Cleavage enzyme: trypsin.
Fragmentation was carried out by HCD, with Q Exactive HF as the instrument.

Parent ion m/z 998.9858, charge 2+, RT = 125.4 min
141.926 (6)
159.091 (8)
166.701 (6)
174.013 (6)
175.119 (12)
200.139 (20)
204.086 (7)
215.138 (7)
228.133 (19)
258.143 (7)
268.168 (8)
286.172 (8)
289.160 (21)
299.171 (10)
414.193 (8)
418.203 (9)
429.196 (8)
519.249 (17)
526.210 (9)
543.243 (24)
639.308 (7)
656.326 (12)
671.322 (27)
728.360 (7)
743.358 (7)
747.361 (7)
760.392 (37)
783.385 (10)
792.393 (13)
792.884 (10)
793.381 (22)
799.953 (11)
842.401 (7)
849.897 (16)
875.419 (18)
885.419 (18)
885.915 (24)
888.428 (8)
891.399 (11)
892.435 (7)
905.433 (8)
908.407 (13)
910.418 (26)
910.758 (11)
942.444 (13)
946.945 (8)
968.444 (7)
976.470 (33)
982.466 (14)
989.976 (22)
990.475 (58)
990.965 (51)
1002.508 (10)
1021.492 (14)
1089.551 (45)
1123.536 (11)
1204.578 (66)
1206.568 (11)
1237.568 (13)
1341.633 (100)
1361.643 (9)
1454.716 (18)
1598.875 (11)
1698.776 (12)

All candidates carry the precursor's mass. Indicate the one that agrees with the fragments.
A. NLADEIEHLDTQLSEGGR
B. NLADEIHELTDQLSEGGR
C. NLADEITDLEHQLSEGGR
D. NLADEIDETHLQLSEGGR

NLADEIHELTDQLSEGGR, choice B. The counts of b and y ions that match are 15 for A, 17 for B, 15 for C and 15 for D.

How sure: 0.99
Ion assignments: y1 = 175.119 | a2 = 200.139 | int. LT = 215.138 | b2 = 228.133 | y3 = 289.160 | b3 = 299.171 | b4 = 414.193 | y4 = 418.203 | int. LADE = 429.196 | b5-NH3 = 526.210 | b5 = 543.243 | b6 = 656.326 | y12(2+) = 671.322 | y7-H2O = 728.360 | y14-H2O(2+) = 783.385 | y14(2+) = 792.393 | b7 = 793.381 | y15(2+) = 849.897 | y16(2+) = 885.419 | y16(2+) iso1 = 885.915 | precursor-H2O(2+) = 989.976 | precursor-NH3(2+) = 990.475 | y11 = 1204.578 | y12 = 1341.633 | b12-H2O = 1361.643 | y13 = 1454.716 | y15 = 1698.776